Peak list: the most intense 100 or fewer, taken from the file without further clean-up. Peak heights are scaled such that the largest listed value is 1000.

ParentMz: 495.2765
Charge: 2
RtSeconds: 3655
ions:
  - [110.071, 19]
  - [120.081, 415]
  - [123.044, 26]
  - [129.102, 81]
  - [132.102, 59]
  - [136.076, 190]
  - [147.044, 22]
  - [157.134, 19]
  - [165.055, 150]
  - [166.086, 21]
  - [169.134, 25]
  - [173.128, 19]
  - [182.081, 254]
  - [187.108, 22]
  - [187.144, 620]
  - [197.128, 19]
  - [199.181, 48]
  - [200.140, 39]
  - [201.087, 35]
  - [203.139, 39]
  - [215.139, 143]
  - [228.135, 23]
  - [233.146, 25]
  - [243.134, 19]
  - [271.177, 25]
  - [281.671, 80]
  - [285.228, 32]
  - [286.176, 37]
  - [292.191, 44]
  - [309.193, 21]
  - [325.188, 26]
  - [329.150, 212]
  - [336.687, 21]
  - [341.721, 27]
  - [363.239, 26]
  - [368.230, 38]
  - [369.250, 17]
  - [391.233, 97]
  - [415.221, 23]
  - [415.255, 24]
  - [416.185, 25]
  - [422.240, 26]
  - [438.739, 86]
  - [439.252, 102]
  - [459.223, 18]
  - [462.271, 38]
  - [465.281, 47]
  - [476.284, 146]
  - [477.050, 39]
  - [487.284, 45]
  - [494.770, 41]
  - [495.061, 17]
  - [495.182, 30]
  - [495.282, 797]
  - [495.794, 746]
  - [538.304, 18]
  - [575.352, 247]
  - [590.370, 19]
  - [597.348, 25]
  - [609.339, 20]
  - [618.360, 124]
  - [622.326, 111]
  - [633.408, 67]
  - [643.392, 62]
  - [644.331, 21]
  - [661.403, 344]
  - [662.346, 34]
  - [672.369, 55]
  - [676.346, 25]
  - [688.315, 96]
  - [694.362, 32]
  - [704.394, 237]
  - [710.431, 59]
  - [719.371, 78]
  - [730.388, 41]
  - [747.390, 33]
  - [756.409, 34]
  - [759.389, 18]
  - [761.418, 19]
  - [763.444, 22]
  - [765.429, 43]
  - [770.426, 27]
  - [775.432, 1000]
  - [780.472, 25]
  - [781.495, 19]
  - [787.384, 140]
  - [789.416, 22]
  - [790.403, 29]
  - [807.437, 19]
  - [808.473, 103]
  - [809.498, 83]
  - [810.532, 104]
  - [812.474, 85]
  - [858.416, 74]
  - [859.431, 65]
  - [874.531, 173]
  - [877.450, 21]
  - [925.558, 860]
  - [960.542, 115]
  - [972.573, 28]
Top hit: AKAPPPVFY
Conf.: very strong, 99%
Modifications: none
Calculated mass: 988.5382 Da
Error: +0.2 ppm
Cleavages seen: 7 of 8
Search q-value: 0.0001
Taxon: Homo sapiens
Observed mass: 988.538 Da
Order taken from the database: A1-K2
Identified fragments: immonium F = 120.081, immonium Y = 136.076, y1+ = 182.081, b2+ = 200.140, b5++ = 233.146, b3+ = 271.177, b6++ = 281.671, y2+ = 329.150, b4+ = 368.230, internal-PPPV = 391.233, b5+ = 465.281, internal-PPPVF = 538.304, y5+ = 622.326, a7+ = 633.408, b7-H2O+ = 643.392, b7+ = 661.403, y6+ = 719.371, a8+ = 780.472, b8+ = 808.473

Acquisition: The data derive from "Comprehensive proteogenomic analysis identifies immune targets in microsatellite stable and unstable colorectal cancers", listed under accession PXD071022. Sample origin: Homo sapiens. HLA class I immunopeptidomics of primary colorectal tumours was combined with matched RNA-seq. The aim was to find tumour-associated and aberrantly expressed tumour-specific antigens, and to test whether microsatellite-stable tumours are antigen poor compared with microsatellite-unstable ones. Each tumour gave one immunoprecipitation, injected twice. Conditions of this sample: material: primary tumor tissue (colon); clinical group: colorectal adenocarcinoma; extract: HLA class I peptides (W6/32 immunoprecipitation). Which protease was used? None; the peptides were measured undigested. Acquired on Orbitrap Ascend.